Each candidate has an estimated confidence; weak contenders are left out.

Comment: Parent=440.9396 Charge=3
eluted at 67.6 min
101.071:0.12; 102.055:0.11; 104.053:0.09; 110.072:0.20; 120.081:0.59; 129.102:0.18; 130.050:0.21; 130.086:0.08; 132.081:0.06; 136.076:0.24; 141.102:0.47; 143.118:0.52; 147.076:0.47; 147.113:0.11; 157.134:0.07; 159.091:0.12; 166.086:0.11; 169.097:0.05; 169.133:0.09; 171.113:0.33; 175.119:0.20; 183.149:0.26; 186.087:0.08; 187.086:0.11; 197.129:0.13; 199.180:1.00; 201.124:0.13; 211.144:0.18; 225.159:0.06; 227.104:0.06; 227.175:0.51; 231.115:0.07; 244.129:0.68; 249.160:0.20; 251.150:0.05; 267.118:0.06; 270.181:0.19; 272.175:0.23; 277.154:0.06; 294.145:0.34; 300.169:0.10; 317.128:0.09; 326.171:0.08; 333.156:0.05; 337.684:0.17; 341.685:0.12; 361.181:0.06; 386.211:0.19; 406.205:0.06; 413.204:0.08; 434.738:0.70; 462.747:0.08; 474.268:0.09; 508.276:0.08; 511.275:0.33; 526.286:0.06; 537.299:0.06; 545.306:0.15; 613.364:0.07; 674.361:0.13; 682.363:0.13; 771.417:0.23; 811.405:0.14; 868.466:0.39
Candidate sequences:
#1 ILIIPPHLGYGK: 99%
Modifications: none; Calculated monoisotopic mass: 1319.7965 Da; Error: +0.3 ppm; Intensity explained: 34%; Bonds covered: 6 of 11; Source protein: peptidylprolyl isomerase (GL50803_0010570, A8BK50); Residues: 320-331
Annotation: Imm-H 110.072; y1-18 129.102; y1-17 130.086; Imm-Y 136.076; y1 147.113; a2 199.180; b2 227.175; y6^2+ 337.684; y7^2+ 386.211; y4-18 406.205; y8^2+ 434.738; y5 537.299; y6 674.361; y7 771.417; y8 868.466

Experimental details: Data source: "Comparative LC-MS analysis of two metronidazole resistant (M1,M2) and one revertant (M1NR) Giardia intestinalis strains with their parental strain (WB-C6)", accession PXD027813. The specimen is from Giardia lamblia ATCC 50803. Sample conditions: material: trophozoite cells; medium: TYI-S-33; strain: WB-C6; genotype: parental, metronidazole sensitive. Protease for the digest: trypsin. How were the spectra acquired? On Q Exactive Plus, using HCD.